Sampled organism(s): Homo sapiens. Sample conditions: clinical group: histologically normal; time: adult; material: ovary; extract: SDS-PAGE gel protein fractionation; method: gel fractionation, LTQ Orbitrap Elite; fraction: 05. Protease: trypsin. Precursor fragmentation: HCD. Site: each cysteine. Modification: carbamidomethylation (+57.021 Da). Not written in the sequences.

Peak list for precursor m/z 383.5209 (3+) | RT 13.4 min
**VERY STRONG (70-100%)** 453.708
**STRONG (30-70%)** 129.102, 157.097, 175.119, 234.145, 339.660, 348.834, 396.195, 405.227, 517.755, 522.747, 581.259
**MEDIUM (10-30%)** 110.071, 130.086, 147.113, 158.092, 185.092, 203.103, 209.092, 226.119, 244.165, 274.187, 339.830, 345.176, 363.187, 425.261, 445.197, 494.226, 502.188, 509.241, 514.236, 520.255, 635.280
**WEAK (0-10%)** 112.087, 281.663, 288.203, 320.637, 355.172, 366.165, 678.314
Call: NKDRDDMVR
Confidence: firm, 99%
Runners-up: none close
PTMs: none
Elemental formula: C44H77N17O17S
Precursor error: +0.4 ppm
Explained intensity: 42%
Cleavages seen: 8 of 8
Precursor neutral mass: 1147.541 Da
Residues the ladder does not order: none
Annotation: {"112.087": "immonium R-NH3", "158.092": "y1-NH3", "175.119": "y1", "226.119": "b2-NH3", "274.187": "y2", "396.195": "y6++", "405.227": "y3", "445.197": "y7-NH3++", "453.708": "y7++", "502.188": "int DRDD", "509.241": "y8-NH3++", "517.755": "y8++", "520.255": "y4", "635.280": "y5"}